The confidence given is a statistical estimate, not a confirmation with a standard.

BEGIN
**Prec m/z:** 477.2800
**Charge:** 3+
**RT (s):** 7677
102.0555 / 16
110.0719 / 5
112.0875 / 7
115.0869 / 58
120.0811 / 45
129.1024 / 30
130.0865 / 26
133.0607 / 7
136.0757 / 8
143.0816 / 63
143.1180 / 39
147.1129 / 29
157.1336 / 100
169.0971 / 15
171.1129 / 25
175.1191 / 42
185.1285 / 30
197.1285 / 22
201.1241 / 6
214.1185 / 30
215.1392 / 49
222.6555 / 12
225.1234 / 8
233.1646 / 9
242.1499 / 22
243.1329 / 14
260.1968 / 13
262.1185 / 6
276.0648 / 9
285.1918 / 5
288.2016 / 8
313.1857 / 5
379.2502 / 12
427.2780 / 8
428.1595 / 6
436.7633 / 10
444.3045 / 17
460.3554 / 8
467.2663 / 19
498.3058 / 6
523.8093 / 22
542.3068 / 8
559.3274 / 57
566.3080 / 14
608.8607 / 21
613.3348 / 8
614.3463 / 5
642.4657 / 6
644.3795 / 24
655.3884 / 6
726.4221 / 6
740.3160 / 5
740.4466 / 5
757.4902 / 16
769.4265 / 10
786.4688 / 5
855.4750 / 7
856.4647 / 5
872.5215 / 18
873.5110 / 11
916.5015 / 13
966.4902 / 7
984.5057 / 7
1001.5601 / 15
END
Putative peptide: AAAVALFNLDIRR 99%
Mods: none
Elemental formula: C64H108N20O17
Monoisotopic mass: 1428.8201 Da
Precursor mass error: -1.4 ppm
Source protein: GATOR2 complex protein MIOS (MIOS, Q9NXC5)
Residues: 524-536
Organism: Homo sapiens
Measured neutral mass: 1428.818 Da
Assignments: 175.1191: y1 | 444.3045: y3 | 222.6555: y3²⁺ | 559.3274: y4 | 467.2663: y7²⁺ | 523.8093: y8²⁺ | 608.8607: y10²⁺ | 143.0816: b2 | 214.1185: b3 | 313.1857: b4 | 644.3795: b7 | 427.2780: y3-NH3 | 542.3068: y4-NH3 | 655.3884: y5-NH3 | 769.4265: y6-NH3 | 916.5015: y7-NH3 | 115.0869: a2 | 285.1918: a4 | 143.1180: int AV-CO | 157.1336: int AL-CO | 171.1129: int AV | 185.1285: int AL | 242.1499: int AAV | 262.1185: int FN | 498.3058: int LDIR | 112.0875: immonium R-NH3 | 120.0811: immonium F

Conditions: Species sampled: Homo sapiens. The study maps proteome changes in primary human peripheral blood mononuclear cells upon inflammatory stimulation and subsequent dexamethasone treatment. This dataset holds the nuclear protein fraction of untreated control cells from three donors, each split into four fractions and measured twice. Sample details: material: peripheral blood mononuclear cells; treatment: untreated control; extract: nuclear proteins; method: Q Exactive LC-MS/MS. Digestion enzyme: trypsin. How were the ions fragmented? By HCD.